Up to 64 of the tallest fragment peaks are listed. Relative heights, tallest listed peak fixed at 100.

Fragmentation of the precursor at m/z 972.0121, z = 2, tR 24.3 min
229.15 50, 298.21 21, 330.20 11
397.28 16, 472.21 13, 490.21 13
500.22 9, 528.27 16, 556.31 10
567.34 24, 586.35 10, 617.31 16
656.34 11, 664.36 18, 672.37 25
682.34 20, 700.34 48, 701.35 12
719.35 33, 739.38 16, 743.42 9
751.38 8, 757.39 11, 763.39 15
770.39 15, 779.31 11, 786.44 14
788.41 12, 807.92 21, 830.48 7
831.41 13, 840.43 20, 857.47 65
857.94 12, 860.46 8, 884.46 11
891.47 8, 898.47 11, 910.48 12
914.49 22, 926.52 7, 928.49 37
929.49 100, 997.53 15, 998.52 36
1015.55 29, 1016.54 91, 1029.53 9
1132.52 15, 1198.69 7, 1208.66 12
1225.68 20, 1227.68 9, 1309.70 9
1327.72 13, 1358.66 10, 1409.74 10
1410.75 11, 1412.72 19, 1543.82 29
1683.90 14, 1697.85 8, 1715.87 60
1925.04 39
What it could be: {"LAIVSTSNAGTPLTTDATPL": "high"}
Mods: none
Elemental formula: C84H143N21O31
Calculated monoisotopic mass: 1942.0259 Da
Intensity explained: 41%
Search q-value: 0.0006
Order not shown by the fragments: L1-I3, S5-T6, S7-N8, P12-L13, T15-A17, P19-L20
Ion assignments: 229.15 y2, 330.20 y3, 617.31 y6, 928.49 y9, 1029.53 y10, 1358.66 y14, 298.21 b3, 397.28 b4, 786.44 b8, 857.47 b9, 914.49 b10, 1015.55 b11, 1225.68 b13, 700.34 y7-H2O, 910.48 y9-H2O, 567.34 b6-H2O, 840.43 b9-NH3, 997.53 b11-H2O, 998.52 b11-NH3, 1208.66 b13-NH3, 1309.70 b14-NH3, 1409.74 b15-H2O, 1410.75 b15-NH3, 1697.85 b18-NH3, 528.27 internal PLTTD

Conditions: Enzyme: trypsin. The peptides were measured on timsTOF Pro.